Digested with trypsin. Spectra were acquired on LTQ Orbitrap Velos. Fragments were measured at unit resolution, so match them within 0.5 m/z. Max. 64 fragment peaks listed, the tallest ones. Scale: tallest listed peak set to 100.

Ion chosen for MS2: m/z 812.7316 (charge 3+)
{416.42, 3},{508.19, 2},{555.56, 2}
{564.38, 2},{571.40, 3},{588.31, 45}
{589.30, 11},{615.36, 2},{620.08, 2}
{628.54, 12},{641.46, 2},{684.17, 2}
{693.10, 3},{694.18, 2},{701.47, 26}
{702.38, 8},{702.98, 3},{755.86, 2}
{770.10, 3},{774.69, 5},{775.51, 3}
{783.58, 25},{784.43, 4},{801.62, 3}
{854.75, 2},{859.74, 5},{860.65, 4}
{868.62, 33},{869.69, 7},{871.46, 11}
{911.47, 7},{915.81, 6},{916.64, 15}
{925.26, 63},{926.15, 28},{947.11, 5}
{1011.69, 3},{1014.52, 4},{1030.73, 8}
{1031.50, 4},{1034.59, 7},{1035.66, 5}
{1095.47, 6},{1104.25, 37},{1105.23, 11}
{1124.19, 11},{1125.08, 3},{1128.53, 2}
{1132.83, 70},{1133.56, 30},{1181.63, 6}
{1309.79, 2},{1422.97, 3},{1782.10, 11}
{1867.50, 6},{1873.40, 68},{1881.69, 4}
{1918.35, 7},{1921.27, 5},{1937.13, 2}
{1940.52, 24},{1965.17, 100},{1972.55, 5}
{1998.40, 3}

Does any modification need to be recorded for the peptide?
None.

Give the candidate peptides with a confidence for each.
GNDQEAKDGVLQFYGLLPNFGPG
Posterior probability: 99%

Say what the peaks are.
b11++ 564.38 | y6-NH3 571.40 | y6 588.31 | y6 isotope 589.30 | b6 615.36 | b12++ 628.54 | b13-H2O++ 693.10 | y7 701.47 | y7 isotope 702.38 | b14++ 783.58 | b16++ 868.62 | y9 871.46 | y17++ 911.47 | b17++ 925.26 | y18++ 947.11 | y19++ 1011.69 | b10 1014.52 | b19++ 1030.73 | y10 1034.59 | y10 isotope 1035.66 | b20++ 1104.25 | b21++ 1132.83 | y21++ 1133.56 | y12 1309.79 | y13 1422.97

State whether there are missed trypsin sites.
1 found, after K7.

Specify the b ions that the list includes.
b6, b10, b11, b12, b14, b16, b17, b19, b20 and b21.

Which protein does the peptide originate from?
NAD(P)H-quinone oxidoreductase chain 5 (ndhF, Q55429), residues 460 to 482.

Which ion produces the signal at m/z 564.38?
At m/z 564.38 the ion is b11++, which denotes the first 11 residues (GNDQEAKDGVL), charge 2+.